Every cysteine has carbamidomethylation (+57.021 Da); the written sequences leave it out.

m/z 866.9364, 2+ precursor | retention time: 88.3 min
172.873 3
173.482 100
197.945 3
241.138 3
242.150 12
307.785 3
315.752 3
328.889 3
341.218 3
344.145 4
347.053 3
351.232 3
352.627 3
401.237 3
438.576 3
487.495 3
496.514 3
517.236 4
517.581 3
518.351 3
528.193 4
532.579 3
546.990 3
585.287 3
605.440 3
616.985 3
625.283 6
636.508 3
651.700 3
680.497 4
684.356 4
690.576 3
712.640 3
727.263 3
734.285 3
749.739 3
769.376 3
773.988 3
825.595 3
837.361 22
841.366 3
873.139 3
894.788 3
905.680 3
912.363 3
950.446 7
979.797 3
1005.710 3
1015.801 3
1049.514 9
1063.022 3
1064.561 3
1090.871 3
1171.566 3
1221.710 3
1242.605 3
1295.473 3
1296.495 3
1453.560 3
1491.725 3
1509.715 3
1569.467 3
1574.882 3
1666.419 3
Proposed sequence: LQVDEVVLPDGEEYK, 0.99
Molecular formula: C77H121N17O28 | Calculated monoisotopic mass: 1731.8567 Da | Precursor error: +0.9 ppm | Cleavages seen: 7 of 14 | Residues whose order the peaks leave open: L1-Q2, D4-E5, P9-D10, G11-K15
Annotated peaks:
* 837.361 = y7
* 242.150 = b2
* 1049.514 = y9
* 950.446 = y8
* 625.283 = y5
* 684.356 = b6
* 344.145 = internal-VDE
* 528.193 = internal-PDGEE
* 585.287 = b5
* 1491.725 = y13
* 341.218 = b3

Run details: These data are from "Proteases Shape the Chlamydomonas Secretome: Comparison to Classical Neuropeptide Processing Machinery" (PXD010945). Organism: Chlamydomonas reinhardtii. The sample: material: soluble secretome of mating gametes; extract: SDS-PAGE gel slice, tryptic digest. Enzyme used for proteolysis: trypsin. Spectra were recorded on Orbitrap Fusion using HCD fragmentation.